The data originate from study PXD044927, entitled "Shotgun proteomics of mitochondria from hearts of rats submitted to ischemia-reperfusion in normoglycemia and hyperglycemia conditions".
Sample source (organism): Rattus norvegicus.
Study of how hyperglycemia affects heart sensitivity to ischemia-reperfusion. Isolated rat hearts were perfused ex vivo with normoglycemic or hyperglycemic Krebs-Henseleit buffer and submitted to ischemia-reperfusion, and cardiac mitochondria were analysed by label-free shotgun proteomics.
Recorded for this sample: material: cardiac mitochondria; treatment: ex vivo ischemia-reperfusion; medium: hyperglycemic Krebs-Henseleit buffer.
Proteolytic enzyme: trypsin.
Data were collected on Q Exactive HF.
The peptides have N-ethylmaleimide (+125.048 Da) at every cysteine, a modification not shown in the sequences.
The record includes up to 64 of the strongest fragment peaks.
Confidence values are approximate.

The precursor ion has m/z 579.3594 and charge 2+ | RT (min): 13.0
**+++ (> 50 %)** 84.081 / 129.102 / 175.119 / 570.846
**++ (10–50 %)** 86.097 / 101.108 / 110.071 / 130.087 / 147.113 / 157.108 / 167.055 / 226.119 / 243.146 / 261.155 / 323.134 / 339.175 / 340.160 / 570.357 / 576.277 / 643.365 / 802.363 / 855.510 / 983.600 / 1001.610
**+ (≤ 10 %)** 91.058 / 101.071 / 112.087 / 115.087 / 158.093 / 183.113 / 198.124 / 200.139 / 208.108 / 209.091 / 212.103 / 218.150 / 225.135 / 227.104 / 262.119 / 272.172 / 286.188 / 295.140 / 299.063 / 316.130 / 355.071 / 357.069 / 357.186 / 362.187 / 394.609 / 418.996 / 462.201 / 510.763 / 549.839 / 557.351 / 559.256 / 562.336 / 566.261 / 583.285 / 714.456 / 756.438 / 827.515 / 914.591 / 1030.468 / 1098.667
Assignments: 175.119 [y1 +R]; 714.456 [y6]; 914.591 [y8 +TV]; 1001.610 [y9 +S]; 756.438 [b7]; 855.510 [b8 +V]; 983.600 [b9 +K]; 157.108 [y1-H2O]; 158.093 [y1-NH3]; 286.188 [y2-NH3]; 827.515 [a8]; 570.357 [p-H2O²⁺]; 570.846 [p-NH3²⁺]; 84.081 [immonium K-NH3]; 86.097 [immonium L/I]; 101.071 [immonium Q]; 101.108 [immonium K]; 112.087 [immonium R-NH3]
Suggested sequence: RSTVAQLVKR
Confidence in the match: 99%
Could also be: -
Mods: none | Elemental formula: C49H92N18O14 | Precursor mass error: +0.2 ppm | Bond coverage: 6 of 9 | Measured neutral mass: 1156.704 Da | Order taken from the database: T3-V4, A5-L7